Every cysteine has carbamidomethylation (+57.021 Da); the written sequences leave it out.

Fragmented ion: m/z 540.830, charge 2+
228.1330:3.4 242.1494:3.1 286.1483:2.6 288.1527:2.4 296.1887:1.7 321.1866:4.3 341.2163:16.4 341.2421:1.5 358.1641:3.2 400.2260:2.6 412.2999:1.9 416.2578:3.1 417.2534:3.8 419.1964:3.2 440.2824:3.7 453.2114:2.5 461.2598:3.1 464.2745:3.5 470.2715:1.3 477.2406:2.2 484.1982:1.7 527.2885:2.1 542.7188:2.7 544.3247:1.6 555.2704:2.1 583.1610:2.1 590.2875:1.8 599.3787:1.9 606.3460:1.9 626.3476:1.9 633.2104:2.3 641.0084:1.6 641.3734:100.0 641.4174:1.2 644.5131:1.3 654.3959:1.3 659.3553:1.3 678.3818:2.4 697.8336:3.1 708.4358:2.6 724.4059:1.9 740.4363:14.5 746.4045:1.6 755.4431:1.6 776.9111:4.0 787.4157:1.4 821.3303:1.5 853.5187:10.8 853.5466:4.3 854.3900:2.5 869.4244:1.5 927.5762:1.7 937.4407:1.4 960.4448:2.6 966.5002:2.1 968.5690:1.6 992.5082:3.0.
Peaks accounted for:
m/z 416.2578: y3 +IQR
m/z 544.3247: y4 +Q
m/z 641.3734: y5 +P
m/z 321.1866: y5²⁺
m/z 740.4363: y6 +V
m/z 853.5187: y7 +L
m/z 228.1330: b2 +IN
m/z 341.2163: b3 +L
m/z 440.2824: b4 +V
m/z 286.1483: y2-NH3
m/z 527.2885: y4-NH3
m/z 242.1494: int. QI
First choice: INLVPQIQR
Confidence: almost certain
Molecular formula: C48H85N15O13; Matched intensity: 63%; Bond coverage: 5 of 8; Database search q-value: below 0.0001; Source protein: Multidrug transporter AcrB (BKM63_20015, A0A1J7BNS7); Protein's organism: Flavobacterium johnsoniae; Order not fixed by the main ion series: I1-N2, I7-R9

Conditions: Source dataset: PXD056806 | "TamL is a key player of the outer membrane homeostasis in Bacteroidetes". Derived from Flavobacterium johnsoniae. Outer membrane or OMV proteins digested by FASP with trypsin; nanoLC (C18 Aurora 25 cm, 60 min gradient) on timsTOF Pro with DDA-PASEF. The sample: medium: CYE medium. Digest: trypsin. These spectra were measured on timsTOF Pro.